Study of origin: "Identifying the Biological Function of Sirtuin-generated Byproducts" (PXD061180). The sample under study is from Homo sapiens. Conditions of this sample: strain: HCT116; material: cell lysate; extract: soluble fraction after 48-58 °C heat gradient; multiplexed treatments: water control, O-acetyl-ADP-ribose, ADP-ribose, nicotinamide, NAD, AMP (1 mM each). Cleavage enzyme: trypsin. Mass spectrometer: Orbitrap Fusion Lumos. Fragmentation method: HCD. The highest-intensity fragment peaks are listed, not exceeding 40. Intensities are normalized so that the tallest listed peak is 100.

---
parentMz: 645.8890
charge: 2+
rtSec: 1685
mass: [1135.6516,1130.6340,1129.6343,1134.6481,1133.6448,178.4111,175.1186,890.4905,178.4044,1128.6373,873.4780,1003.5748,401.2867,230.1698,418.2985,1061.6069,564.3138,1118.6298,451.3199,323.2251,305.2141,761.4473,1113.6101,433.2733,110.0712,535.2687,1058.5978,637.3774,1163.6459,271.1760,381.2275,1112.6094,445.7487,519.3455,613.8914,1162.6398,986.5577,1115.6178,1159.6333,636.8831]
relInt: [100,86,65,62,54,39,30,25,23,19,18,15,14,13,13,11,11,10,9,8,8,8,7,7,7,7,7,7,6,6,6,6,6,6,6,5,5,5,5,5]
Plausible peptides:
1. [TMTpro]-LTNQELLR (prob. 99%)
Chemical formula: C50[13C]7H100N14[15N]2O17
Monoisotopic mass: 1289.7628 Da
Backbone bonds with an ion: 6 of 7
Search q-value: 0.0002
Species: Homo sapiens
Residues the ladder does not order: N3-Q4
Peak identities: 175.1186: y(1), 271.1760: y(2)-NH3, 305.2141: whole tag, 401.2867: y(3), 418.2985: b(1), 519.3455: b(2), 636.8831: prec-H2O++, 637.3774: prec-NH3++, 761.4473: b(4), 873.4780: y(7), 890.4905: b(5), 1003.5748: b(6)